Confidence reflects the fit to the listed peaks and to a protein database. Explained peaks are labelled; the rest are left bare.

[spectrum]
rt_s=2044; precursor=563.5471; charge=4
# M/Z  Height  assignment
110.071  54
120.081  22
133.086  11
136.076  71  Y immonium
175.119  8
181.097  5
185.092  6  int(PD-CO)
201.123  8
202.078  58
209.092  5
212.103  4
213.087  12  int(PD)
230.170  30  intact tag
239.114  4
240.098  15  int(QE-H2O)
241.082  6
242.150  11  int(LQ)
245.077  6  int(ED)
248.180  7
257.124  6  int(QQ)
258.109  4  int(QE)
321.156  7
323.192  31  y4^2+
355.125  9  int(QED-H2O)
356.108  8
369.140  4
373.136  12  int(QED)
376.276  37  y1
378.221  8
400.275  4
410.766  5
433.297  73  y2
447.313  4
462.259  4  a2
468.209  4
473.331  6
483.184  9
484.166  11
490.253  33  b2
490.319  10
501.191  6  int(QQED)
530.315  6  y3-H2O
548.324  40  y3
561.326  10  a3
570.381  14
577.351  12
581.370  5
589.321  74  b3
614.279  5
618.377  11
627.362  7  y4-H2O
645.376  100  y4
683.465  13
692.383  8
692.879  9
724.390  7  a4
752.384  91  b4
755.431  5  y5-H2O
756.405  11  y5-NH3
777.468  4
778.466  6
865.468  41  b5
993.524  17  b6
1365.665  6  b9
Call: (tmt)-MEVYLQQEDLQPDGK(tmt) - 0.50 / (tmt)-MEVYLQQEDIQPDGK(tmt) - 0.50

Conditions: The specimen is from Chryseobacterium sp. P567. Recorded for this sample: strain: WX1; material: cells; time: 24 h; medium: doxycycline degradation medium. Digestion was done with trypsin. Run on Orbitrap Exploris 480, fragmented with HCD.